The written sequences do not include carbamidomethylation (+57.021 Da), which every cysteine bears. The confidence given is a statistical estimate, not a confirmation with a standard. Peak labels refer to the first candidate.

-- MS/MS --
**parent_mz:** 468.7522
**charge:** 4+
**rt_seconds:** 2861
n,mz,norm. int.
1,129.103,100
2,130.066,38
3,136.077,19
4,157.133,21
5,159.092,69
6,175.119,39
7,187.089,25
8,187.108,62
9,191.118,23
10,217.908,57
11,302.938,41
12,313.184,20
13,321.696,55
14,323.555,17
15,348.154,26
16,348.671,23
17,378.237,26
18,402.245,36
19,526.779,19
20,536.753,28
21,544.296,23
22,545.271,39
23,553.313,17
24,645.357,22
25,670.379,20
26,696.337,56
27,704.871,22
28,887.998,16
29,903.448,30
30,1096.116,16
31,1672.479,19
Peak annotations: {"immonium W": 159.09, "y1": 175.12, "y3": 402.25, "y8-NH3(2+)": 536.75, "y8(2+)": 545.27, "y5": 645.36, "b5": 670.38, "y7": 903.45}
Proposed sequence: KRQAWLWEEDKNLR [90%]
Modified residues: none
Theoretical neutral mass: 1870.9802 Da
Error: -0.3 ppm
Explained intensity: 28%
Protein's organism: Homo sapiens
Observed mass: 1870.980 Da

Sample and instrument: Sample species: Homo sapiens. The sample was digested using trypsin. For these measurements the instrument was Q Exactive HF and fragmentation was done by HCD.